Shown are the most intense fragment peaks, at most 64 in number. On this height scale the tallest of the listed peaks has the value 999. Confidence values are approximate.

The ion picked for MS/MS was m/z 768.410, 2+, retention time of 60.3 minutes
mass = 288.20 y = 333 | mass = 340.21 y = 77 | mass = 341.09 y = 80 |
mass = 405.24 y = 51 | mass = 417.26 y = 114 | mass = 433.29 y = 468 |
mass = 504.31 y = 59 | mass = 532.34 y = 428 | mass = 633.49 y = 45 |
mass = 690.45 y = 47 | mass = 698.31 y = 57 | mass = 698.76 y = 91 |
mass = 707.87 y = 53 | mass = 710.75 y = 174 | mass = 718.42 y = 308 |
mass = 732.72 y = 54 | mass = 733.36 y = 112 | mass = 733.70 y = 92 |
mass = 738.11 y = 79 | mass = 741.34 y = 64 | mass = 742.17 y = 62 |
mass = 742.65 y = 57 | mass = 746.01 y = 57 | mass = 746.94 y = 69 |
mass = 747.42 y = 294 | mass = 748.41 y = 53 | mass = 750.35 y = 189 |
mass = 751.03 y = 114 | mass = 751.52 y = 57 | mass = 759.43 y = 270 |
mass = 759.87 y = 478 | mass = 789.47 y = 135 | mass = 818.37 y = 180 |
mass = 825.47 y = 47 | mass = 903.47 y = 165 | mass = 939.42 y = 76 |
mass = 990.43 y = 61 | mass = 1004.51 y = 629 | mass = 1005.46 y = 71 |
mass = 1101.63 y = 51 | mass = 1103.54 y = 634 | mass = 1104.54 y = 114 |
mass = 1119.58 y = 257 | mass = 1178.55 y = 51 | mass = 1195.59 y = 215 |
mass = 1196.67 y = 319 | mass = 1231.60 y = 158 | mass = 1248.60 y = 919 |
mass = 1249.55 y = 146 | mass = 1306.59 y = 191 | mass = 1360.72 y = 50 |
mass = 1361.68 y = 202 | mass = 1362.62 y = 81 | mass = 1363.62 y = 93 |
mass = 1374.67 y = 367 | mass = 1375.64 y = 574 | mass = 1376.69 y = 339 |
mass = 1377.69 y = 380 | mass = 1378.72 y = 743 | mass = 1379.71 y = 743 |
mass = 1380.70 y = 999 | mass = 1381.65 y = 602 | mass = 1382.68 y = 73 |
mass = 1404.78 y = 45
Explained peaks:
  288.20 y2
  417.26 y3
  747.42 y6
  818.37 y7
  1004.51 y8
  1103.54 y9
  433.29 b1
  532.34 b2
  718.42 b3
  789.47 b4
  903.47 b5
  990.43 b6
  1119.58 b7
  1248.60 b8
  1361.68 b9
  1101.63 b7-H2O
  1231.60 b8-NH3
  405.24 a1
  504.31 a2
  690.45 a3
  759.87 precursor-H2O(2+)
  748.41 y6+i
  1005.46 y8+i
  1104.54 y9+i
  1249.55 b8+i
  1362.62 b9+i
Top hit: [+304.2071]-QVWANSEEIR, 99%
Mods: a TMTpro tag on the N-terminus; Elemental formula: C61[13C]7H107N17[15N]2O21; Intensity explained: 45%; Bonds covered: 9 of 9; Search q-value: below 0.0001; From protein: 2',3'-cyclic-nucleotide 2'-phosphodiesterase (KY5_1974, A0A291Q5V7); Species: Streptomyces formicae; Measured neutral mass: 1534.805 Da; Residues the ladder does not order: none

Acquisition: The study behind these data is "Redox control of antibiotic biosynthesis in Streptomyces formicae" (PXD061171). The sample was obtained from Streptomyces formicae. Conditions of this sample: material: whole-cell biomass; medium: SFM agar; time: 5 days growth. The sample was digested using trypsin. Mass spectrometer: Orbitrap Eclipse. Fragmentation method: CID. Expect fragment mass errors of up to 0.5 m/z.